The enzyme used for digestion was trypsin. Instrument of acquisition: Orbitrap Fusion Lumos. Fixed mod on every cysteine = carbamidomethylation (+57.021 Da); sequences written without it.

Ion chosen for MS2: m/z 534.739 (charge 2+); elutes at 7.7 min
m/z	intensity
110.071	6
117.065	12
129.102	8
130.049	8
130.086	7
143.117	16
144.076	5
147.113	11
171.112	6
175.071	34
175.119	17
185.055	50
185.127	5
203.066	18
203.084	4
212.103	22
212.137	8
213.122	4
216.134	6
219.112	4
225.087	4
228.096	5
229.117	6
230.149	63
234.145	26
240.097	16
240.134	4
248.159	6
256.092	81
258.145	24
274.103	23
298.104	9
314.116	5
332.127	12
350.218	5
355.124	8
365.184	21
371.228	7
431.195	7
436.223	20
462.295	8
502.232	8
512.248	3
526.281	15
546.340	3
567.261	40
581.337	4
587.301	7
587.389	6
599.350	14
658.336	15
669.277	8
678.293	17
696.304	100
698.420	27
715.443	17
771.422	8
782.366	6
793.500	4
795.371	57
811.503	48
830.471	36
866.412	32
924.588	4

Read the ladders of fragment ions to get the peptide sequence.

The precursor's neutral mass is 1067.463 Da, given m/z 534.739 and charge 2+.

y series, reading in from the C-terminus, initial value water plus a proton (19.018):
y1 147.113: +128.095 = K
y2 234.145: +87.032 = S
y3 365.184: +131.039 = M
y4 436.223: +71.039 = A
y5 567.261: +131.038 = M
y6 696.304: +129.043 = E
y7 795.371: +99.067 = V
y8 866.412: +71.041 = A
Step from the final y ion to the whole peptide (MH+): 202.06 = maybe A + M, or D + S; order not shown

b ladder as read from the N-terminus, with a proton (1.007) as the base:
b2 203.066: +202.059 = maybe A + M, or D + S; order not shown
b3 274.103: +71.037 = A

Combined: [202.059 Da]AVEMAMSK. These steps give only the mass of each gap.

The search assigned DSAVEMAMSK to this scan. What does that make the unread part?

202.059: DS, 202.059 by calculation
Whole peptide: calculated 1067.463 Da, measured 1067.463.

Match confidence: near certain
Peak annotations:
  696.304 y6
  256.092 b3-H2O
  795.371 y7
  185.055 b2-H2O
  567.261 y5
  175.071 a2
  866.412 y8
  234.145 y2
  258.145 int(SAV)
  274.103 b3
  365.184 y3
  436.223 y4
  203.066 b2
  678.293 y6-H2O
  143.117 int(AV-CO)
  332.127 int(EMA)
  147.113 y1
  129.102 y1-H2O
  130.086 y1-NH3
  431.195 int(AVEM)
  216.134 y2-H2O
  229.117 int(VE)
  171.112 int(AV)
  314.116 int(EMA-H2O)
  203.084 int(MA)
  240.134 int(SAV-H2O)